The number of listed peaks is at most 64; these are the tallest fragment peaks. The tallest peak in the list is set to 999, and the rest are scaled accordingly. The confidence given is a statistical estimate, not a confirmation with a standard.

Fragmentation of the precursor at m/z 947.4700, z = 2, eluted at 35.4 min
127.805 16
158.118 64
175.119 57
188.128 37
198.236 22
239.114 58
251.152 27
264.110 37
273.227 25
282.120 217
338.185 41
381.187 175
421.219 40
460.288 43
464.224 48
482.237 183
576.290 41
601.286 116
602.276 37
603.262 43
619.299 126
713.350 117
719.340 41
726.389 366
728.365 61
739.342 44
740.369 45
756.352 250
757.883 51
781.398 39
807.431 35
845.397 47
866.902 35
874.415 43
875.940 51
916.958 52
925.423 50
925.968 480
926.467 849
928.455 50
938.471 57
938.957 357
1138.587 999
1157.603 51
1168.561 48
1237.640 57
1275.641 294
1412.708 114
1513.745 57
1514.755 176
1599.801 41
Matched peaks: 175.119 = y1+ | 460.288 = y4+ | 726.389 = y6+ | 928.455 = y8+ | 1138.587 = y10+ | 1275.641 = y11+ | 1412.708 = y12+ | 1513.745 = y13+ | 282.120 = b2+ | 381.187 = b3+ | 482.237 = b4+ | 619.299 = b5+ | 756.352 = b6+ | 1168.561 = b10+ | 264.110 = b2-H2O+ | 464.224 = b4-H2O+ | 601.286 = b5-H2O+ | 938.471 = parent-H2O++ | 938.957 = parent-NH3++ | 239.114 = int TH | 338.185 = int HVT
Assignment: [+43.0058]-THVTHHPLSDHEATLR - tentative, 50%; or [+43.0058]-THVTHHPISDHEATLR - tentative, 50%
These differ only by I and L, which have the same mass.

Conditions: Species of origin: Homo sapiens. Enzyme used for proteolysis: trypsin. MS/MS fragmentation: HCD.